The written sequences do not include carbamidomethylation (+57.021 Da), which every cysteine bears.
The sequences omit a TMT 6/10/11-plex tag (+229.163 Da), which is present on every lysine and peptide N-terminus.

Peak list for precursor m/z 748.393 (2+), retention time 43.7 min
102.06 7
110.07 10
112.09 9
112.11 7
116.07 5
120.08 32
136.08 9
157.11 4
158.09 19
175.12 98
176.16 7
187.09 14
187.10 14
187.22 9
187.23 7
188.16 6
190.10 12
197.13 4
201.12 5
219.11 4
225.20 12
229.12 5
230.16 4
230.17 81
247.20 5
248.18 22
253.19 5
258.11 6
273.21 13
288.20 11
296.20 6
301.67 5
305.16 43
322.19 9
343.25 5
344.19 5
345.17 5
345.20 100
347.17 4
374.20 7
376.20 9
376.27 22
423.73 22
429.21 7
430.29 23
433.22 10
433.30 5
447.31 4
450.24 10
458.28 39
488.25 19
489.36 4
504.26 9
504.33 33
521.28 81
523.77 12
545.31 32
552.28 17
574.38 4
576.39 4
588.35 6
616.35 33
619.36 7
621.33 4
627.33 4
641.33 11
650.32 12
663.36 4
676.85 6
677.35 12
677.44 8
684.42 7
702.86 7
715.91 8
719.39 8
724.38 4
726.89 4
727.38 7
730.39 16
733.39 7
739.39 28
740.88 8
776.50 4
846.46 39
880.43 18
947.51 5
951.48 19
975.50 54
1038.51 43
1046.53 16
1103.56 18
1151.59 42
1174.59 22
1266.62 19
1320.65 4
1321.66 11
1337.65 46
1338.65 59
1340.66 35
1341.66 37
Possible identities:
1. DLSAMVEAGAFR: 99%
PTMs: only the fixed ones
Calculated mass: 1494.7704 Da
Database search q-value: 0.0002
Organism: Oceanidesulfovibrio marinus
Residues the ladder does not order: M5-V6
Fragment assignments: 102.06 imm. E | 112.09 imm. R-NH3 | 120.08 imm. F | 157.11 y1-H2O | 158.09 y1-NH3 | 175.12 y1 | 201.12 LS internal | 219.11 AF internal | 229.12 VE internal | 230.17 intact tag | 258.11 EAG internal | 305.16 y2-NH3 | 322.19 y2 | 345.20 b1 | 347.17 AGAF internal | 376.20 y3-NH3 | 430.29 a2 | 433.22 y4-NH3 | 450.24 y4 | 458.28 b2 | 504.26 y5-NH3 | 521.28 y5 | 545.31 b3 | 588.35 a4 | 616.35 b4 | 650.32 y6 | 739.39 prec-H2O(2+) | 846.46 b6 | 880.43 y8 | 947.51 a7 | 951.48 y9 | 975.50 b7 | 1038.51 y10 | 1046.53 b8 | 1103.56 b9 | 1151.59 y11 | 1174.59 b10 | 1321.66 b11

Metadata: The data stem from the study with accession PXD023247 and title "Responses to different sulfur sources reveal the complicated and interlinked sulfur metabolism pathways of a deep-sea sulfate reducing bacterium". The sample was obtained from Oceanidesulfovibrio marinus. Sample conditions: run type: fraction series; strain: CS1; material: cells. The proteins were cleaved with trypsin. Peptides were fragmented with HCD and the spectra were recorded on Q Exactive Plus.